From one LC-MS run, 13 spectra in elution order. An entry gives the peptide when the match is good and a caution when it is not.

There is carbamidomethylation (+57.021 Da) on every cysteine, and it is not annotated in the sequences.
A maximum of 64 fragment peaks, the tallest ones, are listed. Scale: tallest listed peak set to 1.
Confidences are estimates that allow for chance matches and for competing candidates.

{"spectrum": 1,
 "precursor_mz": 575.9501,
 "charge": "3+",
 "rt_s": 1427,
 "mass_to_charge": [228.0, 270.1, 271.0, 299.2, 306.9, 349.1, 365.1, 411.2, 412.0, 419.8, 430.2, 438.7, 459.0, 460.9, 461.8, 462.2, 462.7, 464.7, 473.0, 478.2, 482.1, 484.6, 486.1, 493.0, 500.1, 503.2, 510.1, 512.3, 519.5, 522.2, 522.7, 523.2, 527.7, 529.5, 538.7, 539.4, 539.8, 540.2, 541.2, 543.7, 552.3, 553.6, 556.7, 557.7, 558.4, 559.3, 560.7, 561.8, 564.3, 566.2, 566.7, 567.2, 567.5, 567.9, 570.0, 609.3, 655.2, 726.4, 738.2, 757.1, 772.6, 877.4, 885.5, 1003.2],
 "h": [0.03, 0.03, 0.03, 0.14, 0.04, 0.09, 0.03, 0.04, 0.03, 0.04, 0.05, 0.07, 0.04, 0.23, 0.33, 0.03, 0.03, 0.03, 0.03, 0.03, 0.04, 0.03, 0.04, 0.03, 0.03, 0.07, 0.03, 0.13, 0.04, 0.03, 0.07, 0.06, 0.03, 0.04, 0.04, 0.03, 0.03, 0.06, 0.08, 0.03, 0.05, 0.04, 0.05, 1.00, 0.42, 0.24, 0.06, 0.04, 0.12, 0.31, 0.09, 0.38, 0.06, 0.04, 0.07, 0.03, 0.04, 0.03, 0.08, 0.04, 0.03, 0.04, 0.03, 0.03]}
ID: GRPEAGSFNSNGGGYKK (probable, 90%)
Modifications: none
Formula: C73H112N24O25
Mass error: +3.1 ppm
Species: Arabidopsis thaliana
Neutral mass: 1724.828 Da
Fragment matches: {"y5": 552.3, "y6": 609.3, "b7": 655.2, "b15^2": 726.4}

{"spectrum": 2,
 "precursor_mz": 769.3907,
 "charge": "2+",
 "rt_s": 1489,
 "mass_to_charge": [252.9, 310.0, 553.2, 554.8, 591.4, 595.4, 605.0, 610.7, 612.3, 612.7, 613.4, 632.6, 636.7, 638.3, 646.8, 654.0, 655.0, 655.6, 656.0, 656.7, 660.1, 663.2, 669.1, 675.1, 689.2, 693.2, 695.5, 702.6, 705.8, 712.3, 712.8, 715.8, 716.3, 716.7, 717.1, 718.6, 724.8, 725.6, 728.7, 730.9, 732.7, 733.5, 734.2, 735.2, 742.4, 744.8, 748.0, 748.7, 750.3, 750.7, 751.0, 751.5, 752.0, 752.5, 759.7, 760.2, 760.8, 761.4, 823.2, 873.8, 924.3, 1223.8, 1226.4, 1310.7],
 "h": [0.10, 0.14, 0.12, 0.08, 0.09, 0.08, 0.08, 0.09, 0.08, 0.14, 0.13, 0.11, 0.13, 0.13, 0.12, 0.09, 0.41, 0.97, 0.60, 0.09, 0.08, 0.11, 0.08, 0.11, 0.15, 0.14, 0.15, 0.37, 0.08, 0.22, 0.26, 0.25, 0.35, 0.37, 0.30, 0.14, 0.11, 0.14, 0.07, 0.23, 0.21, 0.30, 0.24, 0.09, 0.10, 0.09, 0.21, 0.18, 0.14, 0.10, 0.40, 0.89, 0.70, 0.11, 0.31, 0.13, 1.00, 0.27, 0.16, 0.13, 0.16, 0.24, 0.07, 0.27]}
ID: VQSPTTTTTNATTSK (uncertain, 55%)
Neutral mass: 1536.767 Da
Fragment matches: {"y12^2": 612.7, "y13^2": 656.0, "precursor-18^2": 760.8, "y12": 1223.8, "y13": 1310.7}

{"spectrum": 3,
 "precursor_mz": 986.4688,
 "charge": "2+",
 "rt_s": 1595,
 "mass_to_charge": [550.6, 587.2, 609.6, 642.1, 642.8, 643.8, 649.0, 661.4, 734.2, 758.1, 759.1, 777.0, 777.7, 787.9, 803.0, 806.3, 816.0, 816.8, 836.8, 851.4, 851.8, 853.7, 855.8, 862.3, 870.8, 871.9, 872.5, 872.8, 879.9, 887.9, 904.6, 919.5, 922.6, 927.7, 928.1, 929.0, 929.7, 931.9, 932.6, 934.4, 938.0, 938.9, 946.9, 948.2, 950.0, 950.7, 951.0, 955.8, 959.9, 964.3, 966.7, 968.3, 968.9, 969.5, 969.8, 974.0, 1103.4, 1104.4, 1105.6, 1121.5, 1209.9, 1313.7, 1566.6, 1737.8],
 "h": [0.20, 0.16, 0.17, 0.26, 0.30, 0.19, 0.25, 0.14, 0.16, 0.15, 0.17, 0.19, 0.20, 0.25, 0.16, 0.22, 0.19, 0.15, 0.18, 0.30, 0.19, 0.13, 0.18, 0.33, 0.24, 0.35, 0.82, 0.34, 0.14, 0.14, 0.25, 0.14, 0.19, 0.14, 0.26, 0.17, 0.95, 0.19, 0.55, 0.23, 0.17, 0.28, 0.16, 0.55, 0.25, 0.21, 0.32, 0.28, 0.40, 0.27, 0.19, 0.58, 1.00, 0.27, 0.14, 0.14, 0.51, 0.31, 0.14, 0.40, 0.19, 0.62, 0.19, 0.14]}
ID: NVETNTPEHVSQTETSAK (probable, 90%)
Modifications: none
Formula: C80H130N24O34
Mass error: +2.5 ppm
Neutral mass: 1970.923 Da
Fragment matches: {"b6-17": 642.1, "y8": 851.4, "y16^2": 879.9, "y17^2": 929.7, "y9": 950.7, "b10-18": 1103.4, "b10-18 iso1": 1104.4, "b10": 1121.5, "y12": 1313.7, "b14": 1566.6, "b16-17": 1737.8}

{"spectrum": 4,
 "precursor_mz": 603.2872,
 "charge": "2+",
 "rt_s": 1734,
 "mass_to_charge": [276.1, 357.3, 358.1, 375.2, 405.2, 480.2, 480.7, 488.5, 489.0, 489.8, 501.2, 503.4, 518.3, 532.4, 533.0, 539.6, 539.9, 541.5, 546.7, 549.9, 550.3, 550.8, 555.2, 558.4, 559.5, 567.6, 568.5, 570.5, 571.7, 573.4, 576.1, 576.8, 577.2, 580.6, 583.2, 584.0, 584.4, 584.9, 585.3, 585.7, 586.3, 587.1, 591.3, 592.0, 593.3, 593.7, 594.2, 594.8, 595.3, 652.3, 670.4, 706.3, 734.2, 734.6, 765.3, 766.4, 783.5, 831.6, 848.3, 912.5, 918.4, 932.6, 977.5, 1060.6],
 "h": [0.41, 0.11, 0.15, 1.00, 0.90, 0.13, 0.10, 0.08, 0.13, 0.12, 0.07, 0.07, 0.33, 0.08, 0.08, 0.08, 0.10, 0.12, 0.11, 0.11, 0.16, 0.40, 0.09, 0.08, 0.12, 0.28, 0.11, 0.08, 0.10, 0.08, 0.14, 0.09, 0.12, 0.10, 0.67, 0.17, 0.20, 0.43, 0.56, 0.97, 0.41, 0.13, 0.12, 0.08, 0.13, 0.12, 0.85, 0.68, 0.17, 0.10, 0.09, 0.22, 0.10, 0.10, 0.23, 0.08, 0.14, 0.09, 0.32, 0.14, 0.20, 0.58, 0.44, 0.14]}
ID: EVENESLETR (secure, 99%)
Modifications: none
Formula: C48H80N14O22
Mass error: +2.2 ppm
Neutral mass: 1204.560 Da
Fragment matches: {"y2": 276.1, "b3": 358.1, "y3": 405.2, "y4-17": 501.2, "y4": 518.3, "a5": 573.4, "b5-18": 583.2, "precursor-18^2": 594.2, "y7": 848.3, "y8": 977.5}

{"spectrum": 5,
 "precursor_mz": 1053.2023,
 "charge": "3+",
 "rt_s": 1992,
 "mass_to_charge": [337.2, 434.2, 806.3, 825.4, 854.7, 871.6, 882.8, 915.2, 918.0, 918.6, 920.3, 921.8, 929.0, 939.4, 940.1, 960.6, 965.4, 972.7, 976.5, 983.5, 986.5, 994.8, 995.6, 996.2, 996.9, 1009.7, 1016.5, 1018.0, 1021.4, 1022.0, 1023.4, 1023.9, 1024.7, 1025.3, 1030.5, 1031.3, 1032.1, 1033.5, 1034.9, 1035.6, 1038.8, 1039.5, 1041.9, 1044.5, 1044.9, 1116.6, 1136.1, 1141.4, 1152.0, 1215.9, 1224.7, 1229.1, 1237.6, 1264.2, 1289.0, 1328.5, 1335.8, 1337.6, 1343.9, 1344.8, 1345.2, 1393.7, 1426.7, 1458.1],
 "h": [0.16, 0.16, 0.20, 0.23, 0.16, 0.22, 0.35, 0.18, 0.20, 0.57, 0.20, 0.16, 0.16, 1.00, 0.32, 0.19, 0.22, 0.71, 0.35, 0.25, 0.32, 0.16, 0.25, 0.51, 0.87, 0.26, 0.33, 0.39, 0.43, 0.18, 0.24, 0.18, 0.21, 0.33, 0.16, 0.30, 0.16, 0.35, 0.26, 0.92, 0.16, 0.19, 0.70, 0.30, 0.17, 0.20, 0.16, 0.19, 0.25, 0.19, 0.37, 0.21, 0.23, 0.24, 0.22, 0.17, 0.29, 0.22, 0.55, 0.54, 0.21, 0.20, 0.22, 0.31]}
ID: LQLVQKESSSSSHSQHGEDRVATPVPEPK (probable, 90%)
Modifications: none
Formula: C133H217N41O48
Mass error: +1.6 ppm
Neutral mass: 3156.585 Da
Fragment matches: {"b3-18": 337.2, "b16^2": 882.8, "b9-18": 995.6, "b19^2": 1033.5, "y21^2": 1116.6, "y23^2": 1224.7, "b23-18^2": 1237.6, "y24^2": 1289.0, "b25-18^2": 1335.8, "y12": 1337.6, "b27^2": 1458.1}

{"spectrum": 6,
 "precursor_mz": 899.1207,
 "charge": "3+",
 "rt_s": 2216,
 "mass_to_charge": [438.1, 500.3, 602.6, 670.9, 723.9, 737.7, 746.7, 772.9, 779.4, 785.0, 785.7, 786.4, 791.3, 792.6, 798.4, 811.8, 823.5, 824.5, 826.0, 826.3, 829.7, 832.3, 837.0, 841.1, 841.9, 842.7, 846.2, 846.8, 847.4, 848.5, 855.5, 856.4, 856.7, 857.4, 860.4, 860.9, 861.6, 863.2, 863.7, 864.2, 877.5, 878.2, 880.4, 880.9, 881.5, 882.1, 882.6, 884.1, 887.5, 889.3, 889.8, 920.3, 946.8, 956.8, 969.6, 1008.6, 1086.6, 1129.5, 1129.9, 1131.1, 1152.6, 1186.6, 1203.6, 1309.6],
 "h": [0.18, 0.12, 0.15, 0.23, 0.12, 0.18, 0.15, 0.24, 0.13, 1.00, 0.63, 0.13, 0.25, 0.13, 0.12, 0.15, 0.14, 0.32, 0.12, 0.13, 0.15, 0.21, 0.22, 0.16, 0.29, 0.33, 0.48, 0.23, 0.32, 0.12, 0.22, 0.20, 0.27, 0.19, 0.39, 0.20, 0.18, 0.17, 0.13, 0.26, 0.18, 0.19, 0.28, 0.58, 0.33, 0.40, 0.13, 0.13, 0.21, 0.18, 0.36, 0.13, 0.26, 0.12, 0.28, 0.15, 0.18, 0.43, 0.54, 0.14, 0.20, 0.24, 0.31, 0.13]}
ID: EGHNPSSEKADIQVPHIAPPSQTQK (probable, 90%)
Modifications: none
Formula: C115H183N35O40
Mass error: +1.5 ppm
Neutral mass: 2694.340 Da
Fragment matches: {"b4": 438.1, "y11^2": 602.6, "y14^2": 772.9, "y7": 785.7, "b16^2": 864.2, "y9": 969.6, "y21^2": 1129.9, "b11": 1152.6, "y22^2 or y11-17": 1186.6, "y11": 1203.6}

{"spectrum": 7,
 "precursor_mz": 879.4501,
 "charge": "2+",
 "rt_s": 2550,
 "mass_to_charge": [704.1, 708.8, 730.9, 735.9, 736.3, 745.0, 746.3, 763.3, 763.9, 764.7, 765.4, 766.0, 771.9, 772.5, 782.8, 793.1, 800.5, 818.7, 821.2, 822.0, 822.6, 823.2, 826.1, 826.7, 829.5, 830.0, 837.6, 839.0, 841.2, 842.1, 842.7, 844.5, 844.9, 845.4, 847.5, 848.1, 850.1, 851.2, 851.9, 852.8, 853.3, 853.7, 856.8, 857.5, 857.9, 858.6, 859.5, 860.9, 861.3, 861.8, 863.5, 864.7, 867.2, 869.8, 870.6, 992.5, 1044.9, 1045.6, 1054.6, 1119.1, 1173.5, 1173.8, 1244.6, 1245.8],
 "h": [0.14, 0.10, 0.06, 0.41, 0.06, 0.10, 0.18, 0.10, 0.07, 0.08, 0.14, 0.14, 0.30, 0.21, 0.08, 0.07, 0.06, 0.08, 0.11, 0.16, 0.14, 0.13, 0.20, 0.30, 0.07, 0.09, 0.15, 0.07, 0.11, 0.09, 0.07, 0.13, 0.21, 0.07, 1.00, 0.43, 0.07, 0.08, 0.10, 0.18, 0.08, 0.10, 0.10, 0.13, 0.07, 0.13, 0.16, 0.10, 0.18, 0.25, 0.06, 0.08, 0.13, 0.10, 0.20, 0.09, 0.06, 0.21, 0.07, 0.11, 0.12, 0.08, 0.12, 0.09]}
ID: SSLPTVKSPM[+15.9949]AGTFYR (probable, 90%)
Modifications: oxidation on M10
Formula: C78H124N20O24S
Mass error: +2.2 ppm
Neutral mass: 1756.886 Da
Fragment matches: {"y13^2": 735.9, "b8": 800.5, "y7-17": 844.5, "y7": 861.3, "precursor-18^2": 870.6, "y9": 1045.6, "y10": 1173.8}

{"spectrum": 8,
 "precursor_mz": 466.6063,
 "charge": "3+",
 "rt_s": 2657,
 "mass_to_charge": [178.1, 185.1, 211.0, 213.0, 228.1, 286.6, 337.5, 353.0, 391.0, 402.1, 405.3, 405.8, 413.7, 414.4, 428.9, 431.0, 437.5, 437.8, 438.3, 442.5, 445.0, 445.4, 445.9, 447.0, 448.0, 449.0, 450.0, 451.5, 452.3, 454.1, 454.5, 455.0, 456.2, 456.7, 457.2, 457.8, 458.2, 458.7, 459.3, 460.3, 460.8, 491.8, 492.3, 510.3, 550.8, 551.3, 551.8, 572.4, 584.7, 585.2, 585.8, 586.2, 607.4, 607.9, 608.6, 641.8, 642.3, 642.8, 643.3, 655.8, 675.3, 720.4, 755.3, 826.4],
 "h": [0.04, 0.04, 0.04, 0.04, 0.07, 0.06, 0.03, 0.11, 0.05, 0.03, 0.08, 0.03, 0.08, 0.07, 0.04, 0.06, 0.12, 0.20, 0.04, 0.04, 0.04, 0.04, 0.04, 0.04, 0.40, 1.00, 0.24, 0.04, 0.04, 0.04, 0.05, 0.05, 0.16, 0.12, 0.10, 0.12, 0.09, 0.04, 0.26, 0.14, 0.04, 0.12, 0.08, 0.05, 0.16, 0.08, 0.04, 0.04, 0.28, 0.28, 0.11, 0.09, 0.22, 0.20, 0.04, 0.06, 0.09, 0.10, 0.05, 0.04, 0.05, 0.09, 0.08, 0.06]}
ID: SPIAKDVDIGALAK (probable, 90%)
Modifications: none
Formula: C62H108N16O20
Mass error: +3.2 ppm
Neutral mass: 1396.797 Da
Fragment matches: {"b2": 185.1, "y4": 402.1, "b8^2": 413.7, "y13^3": 437.8, "y5": 459.3, "y11^2": 550.8, "y6": 572.4, "y12^2": 607.4, "b8": 826.4}

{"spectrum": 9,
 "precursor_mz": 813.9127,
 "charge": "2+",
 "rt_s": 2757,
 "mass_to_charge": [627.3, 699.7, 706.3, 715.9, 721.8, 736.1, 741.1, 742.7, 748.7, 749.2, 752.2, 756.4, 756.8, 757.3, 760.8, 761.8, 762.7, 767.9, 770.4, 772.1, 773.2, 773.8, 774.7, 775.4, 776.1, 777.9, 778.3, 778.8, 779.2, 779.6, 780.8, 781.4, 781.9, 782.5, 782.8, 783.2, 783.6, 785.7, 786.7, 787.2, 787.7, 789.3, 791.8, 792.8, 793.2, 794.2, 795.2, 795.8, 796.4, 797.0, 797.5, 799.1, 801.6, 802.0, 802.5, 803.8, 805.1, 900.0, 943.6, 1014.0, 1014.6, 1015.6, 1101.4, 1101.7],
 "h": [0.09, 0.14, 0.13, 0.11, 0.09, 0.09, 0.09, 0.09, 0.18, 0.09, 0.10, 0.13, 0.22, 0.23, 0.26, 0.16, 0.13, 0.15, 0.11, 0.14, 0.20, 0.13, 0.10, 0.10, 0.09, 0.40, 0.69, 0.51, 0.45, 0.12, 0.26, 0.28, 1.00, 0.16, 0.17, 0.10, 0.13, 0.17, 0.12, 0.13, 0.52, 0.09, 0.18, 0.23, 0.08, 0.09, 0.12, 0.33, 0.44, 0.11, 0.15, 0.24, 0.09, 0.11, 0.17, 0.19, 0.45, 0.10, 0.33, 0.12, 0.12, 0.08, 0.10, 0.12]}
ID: SKYM[+15.9949]SAGEIENILR (probable, 90%)
Modifications: oxidation on M4
Formula: C69H115N19O24S
Mass error: +1.6 ppm
Neutral mass: 1625.811 Da
Fragment matches: {"y6": 757.3, "precursor-18^2": 805.1, "y8": 943.6, "y9": 1014.6, "y9 iso1": 1015.6, "y10": 1101.7}

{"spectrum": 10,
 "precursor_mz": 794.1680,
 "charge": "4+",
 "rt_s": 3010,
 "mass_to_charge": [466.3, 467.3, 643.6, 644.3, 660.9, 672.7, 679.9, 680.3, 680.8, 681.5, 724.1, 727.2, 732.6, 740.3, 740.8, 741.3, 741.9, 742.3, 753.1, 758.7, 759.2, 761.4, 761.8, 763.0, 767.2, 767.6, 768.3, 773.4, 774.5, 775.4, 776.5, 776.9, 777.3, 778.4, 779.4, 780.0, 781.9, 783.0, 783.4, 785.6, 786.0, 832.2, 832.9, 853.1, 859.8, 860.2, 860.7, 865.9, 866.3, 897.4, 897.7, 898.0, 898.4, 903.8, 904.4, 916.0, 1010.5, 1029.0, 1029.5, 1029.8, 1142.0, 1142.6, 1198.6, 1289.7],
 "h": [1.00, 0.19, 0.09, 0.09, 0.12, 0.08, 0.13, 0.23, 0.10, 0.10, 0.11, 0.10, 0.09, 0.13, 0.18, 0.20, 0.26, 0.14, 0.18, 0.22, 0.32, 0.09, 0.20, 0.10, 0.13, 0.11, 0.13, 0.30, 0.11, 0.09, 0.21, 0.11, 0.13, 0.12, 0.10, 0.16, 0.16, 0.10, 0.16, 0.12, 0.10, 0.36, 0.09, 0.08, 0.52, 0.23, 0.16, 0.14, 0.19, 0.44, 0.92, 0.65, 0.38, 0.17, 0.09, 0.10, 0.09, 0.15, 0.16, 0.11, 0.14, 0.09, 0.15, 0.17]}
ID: AGSSTEQDDKGKGSPVEGVVQPGALVTLPPPR (probable, 90%)
Modifications: none
Formula: C136H225N39O48
Mass error: +2.0 ppm
Neutral mass: 3172.643 Da
Fragment matches: {"y4": 466.3, "y4 iso1": 467.3, "y6": 680.3, "b8-17": 759.2, "b26^3": 832.2, "b18^2 or b27^3": 865.9, "b24^2 or y23^2": 1142.0}

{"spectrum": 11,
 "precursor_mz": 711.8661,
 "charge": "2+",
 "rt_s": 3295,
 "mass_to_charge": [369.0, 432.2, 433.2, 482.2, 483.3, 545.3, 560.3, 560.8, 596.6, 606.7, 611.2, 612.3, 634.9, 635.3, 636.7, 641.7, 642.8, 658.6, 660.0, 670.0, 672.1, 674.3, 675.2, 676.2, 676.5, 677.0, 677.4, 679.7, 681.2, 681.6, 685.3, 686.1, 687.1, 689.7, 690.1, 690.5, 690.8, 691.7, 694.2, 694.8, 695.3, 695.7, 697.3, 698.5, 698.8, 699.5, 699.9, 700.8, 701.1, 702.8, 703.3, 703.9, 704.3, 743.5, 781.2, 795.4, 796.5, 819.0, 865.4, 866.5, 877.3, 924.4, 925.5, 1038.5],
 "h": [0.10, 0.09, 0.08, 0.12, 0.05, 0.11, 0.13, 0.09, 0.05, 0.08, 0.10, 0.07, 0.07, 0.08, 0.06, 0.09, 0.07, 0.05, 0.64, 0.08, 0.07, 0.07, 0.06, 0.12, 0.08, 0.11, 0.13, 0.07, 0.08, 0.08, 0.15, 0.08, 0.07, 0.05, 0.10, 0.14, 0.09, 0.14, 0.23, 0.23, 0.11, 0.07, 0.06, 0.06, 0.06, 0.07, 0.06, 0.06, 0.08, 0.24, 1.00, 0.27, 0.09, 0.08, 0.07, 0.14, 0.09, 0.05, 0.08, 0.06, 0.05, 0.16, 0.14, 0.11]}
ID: QASVLESYLEQR (probable, 90%)
Modifications: none
Formula: C61H99N17O22
Mass error: +1.8 ppm
Neutral mass: 1421.718 Da
Fragment matches: {"y3": 432.2, "b5-17": 482.2, "b5-17 iso1": 483.3, "y4": 545.3, "b6-17": 611.2, "b7-18": 697.3, "precursor-18^2": 703.3, "y6": 795.4, "y7": 924.4}

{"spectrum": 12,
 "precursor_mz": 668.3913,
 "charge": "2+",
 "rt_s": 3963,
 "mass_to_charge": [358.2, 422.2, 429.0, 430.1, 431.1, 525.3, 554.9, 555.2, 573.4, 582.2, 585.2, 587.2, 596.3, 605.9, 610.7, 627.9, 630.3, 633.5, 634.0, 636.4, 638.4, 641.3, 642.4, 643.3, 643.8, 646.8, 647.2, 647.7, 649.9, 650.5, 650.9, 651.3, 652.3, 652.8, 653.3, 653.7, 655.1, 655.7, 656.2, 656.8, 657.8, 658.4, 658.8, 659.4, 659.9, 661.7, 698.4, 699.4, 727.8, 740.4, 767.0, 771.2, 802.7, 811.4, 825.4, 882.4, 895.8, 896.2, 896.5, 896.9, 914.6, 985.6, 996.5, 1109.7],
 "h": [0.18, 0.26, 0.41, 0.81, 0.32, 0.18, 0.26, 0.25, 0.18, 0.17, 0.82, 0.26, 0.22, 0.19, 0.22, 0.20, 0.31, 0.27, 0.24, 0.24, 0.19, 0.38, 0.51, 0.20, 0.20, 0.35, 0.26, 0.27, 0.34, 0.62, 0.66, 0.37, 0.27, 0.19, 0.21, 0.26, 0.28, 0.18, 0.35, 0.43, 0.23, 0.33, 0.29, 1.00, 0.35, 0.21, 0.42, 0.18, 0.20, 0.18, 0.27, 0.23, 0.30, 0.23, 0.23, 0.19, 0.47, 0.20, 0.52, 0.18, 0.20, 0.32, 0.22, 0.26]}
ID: LLLNALLYAGM[+15.9949]K (secure, 99%)
Modifications: oxidation on M11
Formula: C62H106N14O16S
Mass error: +3.6 ppm
Neutral mass: 1334.768 Da
Fragment matches: {"y4": 422.2, "b5": 525.3, "y10^2": 555.2, "y5": 585.2, "b6": 638.4, "precursor-18^2": 659.4, "y6": 698.4, "y6 iso1": 699.4, "y7": 811.4, "y8": 882.4, "b8-18": 896.5, "b8": 914.6, "b9": 985.6, "y9": 996.5, "y10": 1109.7}

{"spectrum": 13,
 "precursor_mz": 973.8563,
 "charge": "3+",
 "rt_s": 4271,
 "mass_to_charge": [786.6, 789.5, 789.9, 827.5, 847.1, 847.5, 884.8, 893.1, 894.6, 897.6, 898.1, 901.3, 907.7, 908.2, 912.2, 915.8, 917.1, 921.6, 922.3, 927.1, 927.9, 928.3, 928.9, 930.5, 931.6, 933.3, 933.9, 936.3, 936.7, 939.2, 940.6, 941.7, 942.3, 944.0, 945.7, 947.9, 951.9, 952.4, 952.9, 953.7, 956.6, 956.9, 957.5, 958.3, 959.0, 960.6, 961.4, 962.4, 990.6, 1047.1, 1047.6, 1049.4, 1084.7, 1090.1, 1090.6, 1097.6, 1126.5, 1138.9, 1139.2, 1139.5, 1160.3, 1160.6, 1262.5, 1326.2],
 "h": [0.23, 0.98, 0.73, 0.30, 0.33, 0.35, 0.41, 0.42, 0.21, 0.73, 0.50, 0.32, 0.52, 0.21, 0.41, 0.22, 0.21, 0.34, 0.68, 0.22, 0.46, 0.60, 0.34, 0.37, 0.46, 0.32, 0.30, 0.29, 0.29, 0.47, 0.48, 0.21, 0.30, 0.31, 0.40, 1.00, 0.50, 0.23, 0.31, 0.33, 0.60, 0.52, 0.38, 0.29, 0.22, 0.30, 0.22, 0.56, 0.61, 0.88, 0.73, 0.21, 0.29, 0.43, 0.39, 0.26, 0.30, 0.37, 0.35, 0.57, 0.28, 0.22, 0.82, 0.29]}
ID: GVLQSDQVLWTDPATRPIVQQLMAPR (probable, 90%)
Modifications: none
Formula: C129H211N37O38S
Mass error: +1.2 ppm
Neutral mass: 2918.547 Da
Fragment matches: {"y14^2": 789.5, "b8": 827.5, "y15^2": 847.1, "y16^2": 897.6, "b9": 940.6, "b9 iso1": 941.7, "y17^2": 990.6, "y18^2": 1047.1, "b10": 1126.5, "y20^2": 1160.6}

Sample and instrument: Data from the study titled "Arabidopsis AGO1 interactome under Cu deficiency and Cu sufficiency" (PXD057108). Biological source: Arabidopsis thaliana. Sample conditions: strain: Col-0; material: seedlings; time: 12 days growth; extract: Strep-Tactin affinity purification of TST-AGO1 complexes. Proteolysis was carried out with trypsin. Mass spectrometer: Orbitrap Fusion. Fragmentation method: CID. Fragments were measured at unit resolution, so match them within 0.5 m/z.